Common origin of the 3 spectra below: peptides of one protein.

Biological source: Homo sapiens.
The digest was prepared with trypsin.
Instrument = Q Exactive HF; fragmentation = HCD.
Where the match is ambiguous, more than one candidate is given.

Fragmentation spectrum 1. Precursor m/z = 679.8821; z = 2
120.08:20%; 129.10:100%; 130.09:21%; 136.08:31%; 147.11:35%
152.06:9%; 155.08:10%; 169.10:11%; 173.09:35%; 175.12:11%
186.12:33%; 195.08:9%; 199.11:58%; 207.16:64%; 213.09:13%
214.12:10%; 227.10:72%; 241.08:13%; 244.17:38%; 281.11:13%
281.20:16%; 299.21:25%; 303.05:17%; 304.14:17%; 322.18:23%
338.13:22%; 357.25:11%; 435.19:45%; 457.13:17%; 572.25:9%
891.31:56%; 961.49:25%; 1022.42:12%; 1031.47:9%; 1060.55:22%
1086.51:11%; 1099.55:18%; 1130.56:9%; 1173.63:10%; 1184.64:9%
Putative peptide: GKLVSESSDVLPK
How sure: confident
Interpreted peaks: 147.11 (y1+), 244.17 (y2+), 357.25 (y3+), 961.49 (y9+), 1060.55 (y10+), 1173.63 (y11+), 186.12 (b2+), 299.21 (b3+), 129.10 (y1-H2O+), 130.09 (y1-NH3+), 169.10 (b2-NH3+), 281.20 (b3-H2O+)

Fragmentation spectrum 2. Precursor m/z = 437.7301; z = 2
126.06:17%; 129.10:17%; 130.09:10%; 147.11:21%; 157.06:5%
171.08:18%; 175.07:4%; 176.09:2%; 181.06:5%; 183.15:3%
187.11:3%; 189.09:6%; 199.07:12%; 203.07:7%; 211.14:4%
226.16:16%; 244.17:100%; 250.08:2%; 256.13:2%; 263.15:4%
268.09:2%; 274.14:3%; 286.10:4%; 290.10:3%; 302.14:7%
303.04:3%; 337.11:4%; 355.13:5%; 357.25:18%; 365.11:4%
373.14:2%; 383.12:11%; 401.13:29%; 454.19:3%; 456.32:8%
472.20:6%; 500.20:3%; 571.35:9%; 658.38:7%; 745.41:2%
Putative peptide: ESSDVLPK
How sure: confident
Interpreted peaks: 147.11 (y1+), 244.17 (y2+), 357.25 (y3+), 456.32 (y4+), 571.35 (y5+), 658.38 (y6+), 745.41 (y7+), 129.10 (y1-H2O+), 130.09 (y1-NH3+), 226.16 (y2-H2O+), 199.07 (b2-H2O+), 286.10 (b3-H2O+), 401.13 (b4-H2O+), 500.20 (b5-H2O+), 189.09 (a2+), 157.06 (SS-H2O internal), 175.07 (SS internal), 183.15 (LP-CO internal), 203.07 (SD internal), 211.14 (LP internal), 290.10 (SSD internal), 302.14 (SDV internal)

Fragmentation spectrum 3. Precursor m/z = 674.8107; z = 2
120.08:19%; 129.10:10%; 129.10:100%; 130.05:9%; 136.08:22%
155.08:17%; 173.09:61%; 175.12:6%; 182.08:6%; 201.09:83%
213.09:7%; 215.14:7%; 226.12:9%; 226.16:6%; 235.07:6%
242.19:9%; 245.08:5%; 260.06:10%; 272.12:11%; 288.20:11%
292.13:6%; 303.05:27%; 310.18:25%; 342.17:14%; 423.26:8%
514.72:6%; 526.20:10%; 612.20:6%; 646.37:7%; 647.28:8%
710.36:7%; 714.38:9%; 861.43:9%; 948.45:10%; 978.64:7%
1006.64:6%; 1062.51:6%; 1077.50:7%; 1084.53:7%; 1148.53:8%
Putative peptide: AEAESM(ox)YQIKY
How sure: confident
Interpreted peaks: 182.08 (y1+), 310.18 (y2+), 423.26 (y3+), 714.38 (y5+), 861.43 (y6+), 948.45 (y7+), 1077.50 (y8+), 1148.53 (y9+), 201.09 (b2+), 272.12 (b3+), 1084.53 (y9-CH4SO+), 173.09 (a2+), 235.07 (SM(ox) internal), 242.19 (IK internal), 292.13 (YQ internal), 526.20 (SM(ox)YQ internal), 136.08 (immonium Y)

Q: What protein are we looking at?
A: Keratin, type II cytoskeletal 8 (KRT8, P05787).

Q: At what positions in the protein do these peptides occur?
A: AEAESMYQIKY (276-286), GKLVSESSDVLPK (471-483), ESSDVLPK (476-483).

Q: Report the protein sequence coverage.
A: Sequence coverage: 24/483 residues, 5%.